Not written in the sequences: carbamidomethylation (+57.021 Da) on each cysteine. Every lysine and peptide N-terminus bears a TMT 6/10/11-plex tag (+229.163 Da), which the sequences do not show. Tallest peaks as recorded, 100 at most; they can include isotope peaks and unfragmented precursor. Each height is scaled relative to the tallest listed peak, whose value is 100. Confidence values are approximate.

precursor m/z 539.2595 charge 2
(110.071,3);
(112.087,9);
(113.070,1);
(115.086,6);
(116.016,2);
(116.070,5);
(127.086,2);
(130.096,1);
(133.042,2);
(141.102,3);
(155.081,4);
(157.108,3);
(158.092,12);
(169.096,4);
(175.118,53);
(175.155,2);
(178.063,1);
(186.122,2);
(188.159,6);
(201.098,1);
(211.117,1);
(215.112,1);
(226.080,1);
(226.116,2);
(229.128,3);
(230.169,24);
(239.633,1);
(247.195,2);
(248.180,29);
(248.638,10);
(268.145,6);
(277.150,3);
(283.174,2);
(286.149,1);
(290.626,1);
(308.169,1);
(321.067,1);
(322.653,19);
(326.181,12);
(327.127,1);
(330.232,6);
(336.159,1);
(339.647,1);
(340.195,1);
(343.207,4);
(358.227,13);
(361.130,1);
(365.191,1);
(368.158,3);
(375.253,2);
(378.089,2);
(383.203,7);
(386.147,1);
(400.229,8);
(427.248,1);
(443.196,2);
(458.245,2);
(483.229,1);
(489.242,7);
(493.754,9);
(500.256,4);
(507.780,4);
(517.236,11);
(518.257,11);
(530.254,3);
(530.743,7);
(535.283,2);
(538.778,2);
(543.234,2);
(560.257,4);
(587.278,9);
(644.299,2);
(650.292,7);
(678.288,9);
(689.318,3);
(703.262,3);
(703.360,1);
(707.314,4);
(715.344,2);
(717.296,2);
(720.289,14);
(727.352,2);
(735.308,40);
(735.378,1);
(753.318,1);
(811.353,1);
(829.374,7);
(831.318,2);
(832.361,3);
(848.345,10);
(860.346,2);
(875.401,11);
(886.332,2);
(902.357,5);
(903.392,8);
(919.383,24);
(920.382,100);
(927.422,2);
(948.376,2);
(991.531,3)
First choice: QCCGPAR [firm, 99%]
Calculated monoisotopic mass: 1076.5058 Da
Error: -1.3 ppm
Matched intensity: 44%
Cleavages seen: 6 of 6
From protein: Phospholipid scramblase (NEMVEDRAFT_v1g194606, A7SXP9)
Residues: 67-73
Organism: Nematostella vectensis
Measured neutral mass: 1076.504 Da
Peak annotations: 175.118 -> y1 | 343.207 -> y3 | 400.229 -> y4 | 560.257 -> y5 | 720.289 -> y6 | 358.227 -> b1 | 518.257 -> b2 | 678.288 -> b3 | 735.308 -> b4 | 832.361 -> b5 | 903.392 -> b6 | 157.108 -> y1-H2O | 158.092 -> y1-NH3 | 229.128 -> y2-NH3 | 326.181 -> y3-NH3 | 383.203 -> y4-NH3 | 543.234 -> y5-NH3 | 703.262 -> y6-NH3 | 717.296 -> b4-H2O | 330.232 -> a1 | 650.292 -> a3 | 707.314 -> a4 | 875.401 -> a6 | 530.254 -> prec-H2O^2+ | 530.743 -> prec-NH3^2+ | 226.116 -> internal-GPA | 378.089 -> internal-CCG | 386.147 -> internal-CGPA | 112.087 -> imm R-NH3 | 133.042 -> imm C(cam) | 230.169 -> tag ion

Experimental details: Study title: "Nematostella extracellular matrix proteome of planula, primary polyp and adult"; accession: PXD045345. The sample was sourced from Nematostella vectensis. Experimental condition: material: decellularized mesoglea (extracellular matrix). Proteins were cut into peptides with trypsin. Run on Q Exactive.